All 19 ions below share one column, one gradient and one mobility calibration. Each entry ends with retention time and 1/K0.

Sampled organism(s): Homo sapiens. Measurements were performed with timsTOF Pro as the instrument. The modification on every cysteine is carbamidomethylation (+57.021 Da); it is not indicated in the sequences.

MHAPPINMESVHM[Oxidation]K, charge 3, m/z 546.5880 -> 1/K0 0.869, RT 33.8 min
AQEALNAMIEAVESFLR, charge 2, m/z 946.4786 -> 1/K0 1.147, RT 113.6 min
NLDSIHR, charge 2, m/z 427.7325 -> 1/K0 0.785, RT 22.0 min
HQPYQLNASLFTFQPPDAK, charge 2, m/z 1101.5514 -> 1/K0 1.244, RT 72.8 min
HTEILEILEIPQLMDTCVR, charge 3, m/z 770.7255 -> 1/K0 0.910, RT 101.1 min
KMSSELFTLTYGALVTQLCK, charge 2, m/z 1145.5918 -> 1/K0 1.300, RT 92.3 min
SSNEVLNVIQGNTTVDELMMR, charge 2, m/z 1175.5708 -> 1/K0 1.235, RT 89.2 min
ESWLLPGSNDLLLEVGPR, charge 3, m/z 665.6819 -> 1/K0 0.935, RT 98.2 min
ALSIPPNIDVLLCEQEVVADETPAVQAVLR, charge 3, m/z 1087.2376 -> 1/K0 1.117, RT 107.2 min
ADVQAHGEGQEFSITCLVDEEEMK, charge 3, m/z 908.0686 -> 1/K0 1.036, RT 72.6 min
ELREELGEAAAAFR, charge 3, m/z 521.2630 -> 1/K0 0.847, RT 58.9 min
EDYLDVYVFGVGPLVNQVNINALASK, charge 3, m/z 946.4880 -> 1/K0 1.056, RT 106.6 min
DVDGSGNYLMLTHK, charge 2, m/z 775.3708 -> 1/K0 1.068, RT 48.1 min
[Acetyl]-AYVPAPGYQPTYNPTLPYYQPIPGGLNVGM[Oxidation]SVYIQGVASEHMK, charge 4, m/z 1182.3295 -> 1/K0 1.302, RT 100.4 min
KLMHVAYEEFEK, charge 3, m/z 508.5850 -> 1/K0 0.860, RT 38.0 min
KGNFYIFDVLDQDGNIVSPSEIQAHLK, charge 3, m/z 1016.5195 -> 1/K0 1.104, RT 93.0 min
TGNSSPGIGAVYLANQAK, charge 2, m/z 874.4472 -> 1/K0 1.102, RT 51.2 min
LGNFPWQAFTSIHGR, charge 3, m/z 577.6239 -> 1/K0 0.872, RT 75.0 min
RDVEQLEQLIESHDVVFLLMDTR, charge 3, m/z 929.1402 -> 1/K0 1.029, RT 102.5 min